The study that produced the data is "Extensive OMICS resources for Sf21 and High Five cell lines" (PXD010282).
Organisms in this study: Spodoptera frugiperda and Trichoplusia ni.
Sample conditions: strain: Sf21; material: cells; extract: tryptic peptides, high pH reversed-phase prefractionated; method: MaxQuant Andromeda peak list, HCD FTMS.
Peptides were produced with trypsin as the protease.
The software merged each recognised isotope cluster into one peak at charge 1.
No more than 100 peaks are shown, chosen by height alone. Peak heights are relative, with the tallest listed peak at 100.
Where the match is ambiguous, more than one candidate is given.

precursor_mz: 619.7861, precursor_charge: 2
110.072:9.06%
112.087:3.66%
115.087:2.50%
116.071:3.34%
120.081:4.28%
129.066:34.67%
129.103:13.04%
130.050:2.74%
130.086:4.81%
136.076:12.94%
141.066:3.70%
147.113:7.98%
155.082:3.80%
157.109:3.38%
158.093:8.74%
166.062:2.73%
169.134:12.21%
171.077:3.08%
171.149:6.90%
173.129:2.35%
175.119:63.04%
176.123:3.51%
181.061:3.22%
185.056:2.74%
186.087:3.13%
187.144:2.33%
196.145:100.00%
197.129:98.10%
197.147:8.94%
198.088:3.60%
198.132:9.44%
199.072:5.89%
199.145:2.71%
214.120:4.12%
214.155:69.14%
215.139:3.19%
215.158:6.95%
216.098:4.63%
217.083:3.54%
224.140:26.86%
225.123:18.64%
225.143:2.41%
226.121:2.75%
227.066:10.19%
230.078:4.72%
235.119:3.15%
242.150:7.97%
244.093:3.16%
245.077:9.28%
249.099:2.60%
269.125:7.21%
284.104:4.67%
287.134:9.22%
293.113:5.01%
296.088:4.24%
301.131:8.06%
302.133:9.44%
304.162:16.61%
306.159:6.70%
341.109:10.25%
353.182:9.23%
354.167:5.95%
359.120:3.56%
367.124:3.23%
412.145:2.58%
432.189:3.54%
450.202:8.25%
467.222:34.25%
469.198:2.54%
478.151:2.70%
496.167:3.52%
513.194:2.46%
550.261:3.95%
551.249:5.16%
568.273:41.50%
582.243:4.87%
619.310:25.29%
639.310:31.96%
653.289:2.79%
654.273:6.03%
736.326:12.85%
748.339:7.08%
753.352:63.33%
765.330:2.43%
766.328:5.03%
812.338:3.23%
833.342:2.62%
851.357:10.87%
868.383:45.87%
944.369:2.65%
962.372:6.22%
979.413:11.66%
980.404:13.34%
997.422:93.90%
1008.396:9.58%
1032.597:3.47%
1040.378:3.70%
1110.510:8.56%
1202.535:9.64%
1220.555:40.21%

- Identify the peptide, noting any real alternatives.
  - QIEDNATYER	99%

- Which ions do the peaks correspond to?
  112.087  R-NH3 immonium
136.076  Y immonium
157.109  y1-H2O
158.093  y1-NH3
175.119  y1
176.123  y1 isotope
186.087  int NA
214.155  a2
215.158  a2 isotope
217.083  int ED-CO
224.140  b2-H2O
225.123  b2-NH3
225.143  b2-H2O isotope
227.066  int ED-H2O
230.078  int DN
242.150  b2
245.077  int ED
287.134  y2-NH3
293.113  int YE
304.162  y2
341.109  int EDN-H2O
353.182  b3-H2O
354.167  b3-NH3
359.120  int EDN
450.202  y3-NH3
467.222  y3
469.198  b4-NH3
550.261  y4-H2O
551.249  y4-NH3
568.273  y4
639.310  y5
653.289  b6-H2O
654.273  b6-NH3
736.326  y6-NH3
753.352  y6
851.357  y7-NH3
868.383  y7
979.413  y8-H2O
980.404  y8-NH3
997.422  y8
1110.510  y9

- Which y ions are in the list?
  y1, y2, y3, y4, y5, y6, y7, y8 and y9.

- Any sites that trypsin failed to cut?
  Missed sites: 0.

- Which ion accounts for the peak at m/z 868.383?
  That's y7 at m/z 868.383, in other words the last 7 residues (DNATYER), charge 1+.